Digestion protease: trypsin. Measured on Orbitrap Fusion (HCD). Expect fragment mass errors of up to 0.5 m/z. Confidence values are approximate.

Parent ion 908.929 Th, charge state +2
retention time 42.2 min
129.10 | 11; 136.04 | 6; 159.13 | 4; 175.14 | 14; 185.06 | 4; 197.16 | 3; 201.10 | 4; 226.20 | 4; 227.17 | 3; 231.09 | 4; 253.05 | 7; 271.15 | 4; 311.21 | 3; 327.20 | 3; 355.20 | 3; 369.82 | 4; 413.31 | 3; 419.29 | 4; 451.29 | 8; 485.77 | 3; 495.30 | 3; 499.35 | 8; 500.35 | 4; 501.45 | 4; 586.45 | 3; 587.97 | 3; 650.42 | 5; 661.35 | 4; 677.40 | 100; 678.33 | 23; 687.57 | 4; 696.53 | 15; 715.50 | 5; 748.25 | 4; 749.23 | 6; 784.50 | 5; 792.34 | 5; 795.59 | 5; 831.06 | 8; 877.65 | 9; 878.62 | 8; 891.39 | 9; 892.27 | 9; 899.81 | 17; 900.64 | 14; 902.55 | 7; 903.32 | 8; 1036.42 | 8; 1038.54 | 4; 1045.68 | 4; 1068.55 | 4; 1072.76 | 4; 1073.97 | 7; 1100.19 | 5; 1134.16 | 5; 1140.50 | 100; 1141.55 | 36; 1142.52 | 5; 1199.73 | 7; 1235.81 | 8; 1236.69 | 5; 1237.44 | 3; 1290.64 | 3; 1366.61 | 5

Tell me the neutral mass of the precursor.
Neutral mass: 1815.843 Da; formula: (m/z − 1.00728) × 2.

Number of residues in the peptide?
14 residues.

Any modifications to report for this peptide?
Negative.

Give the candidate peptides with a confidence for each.
YFDRINESDPEYLR
Conf.: almost certain, 99%
Close rivals: n/a

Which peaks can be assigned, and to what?
y5 (677.40), b9 (1140.50), b9 iso1 (1141.55), precursor-H2O(2+) (899.81), y11(2+) (696.53), y1 (175.14), y3 (451.29), b11 (1366.61), y2-NH3 (271.15), b2 (311.21)

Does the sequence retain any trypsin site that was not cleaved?
1 found, after R4.

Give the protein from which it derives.
Gamma-adducin (Add3, Q9QYB5), residues 24 to 37.